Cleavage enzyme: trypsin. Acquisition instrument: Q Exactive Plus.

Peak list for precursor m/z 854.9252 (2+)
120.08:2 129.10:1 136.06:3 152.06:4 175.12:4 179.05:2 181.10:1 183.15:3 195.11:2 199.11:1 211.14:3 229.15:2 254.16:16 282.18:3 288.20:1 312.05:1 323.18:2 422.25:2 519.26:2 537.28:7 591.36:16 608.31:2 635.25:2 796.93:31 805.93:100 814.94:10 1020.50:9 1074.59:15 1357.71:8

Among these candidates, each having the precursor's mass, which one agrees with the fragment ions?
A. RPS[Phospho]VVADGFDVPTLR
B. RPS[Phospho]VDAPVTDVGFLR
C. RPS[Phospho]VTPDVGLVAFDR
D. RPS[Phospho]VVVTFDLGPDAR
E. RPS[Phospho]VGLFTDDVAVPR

Answer: B

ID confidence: near certain
Peak identities:
120.08  immonium F
175.12  y1
254.16  b2
288.20  y2
323.18  b3-H3PO4
422.25  b4-H3PO4
537.28  b5-H3PO4
591.36  y5
608.31  b6-H3PO4
635.25  b5
805.93  precursor-H3PO4^2+
1020.50  b10-H3PO4
1074.59  y10
1357.71  y13-H3PO4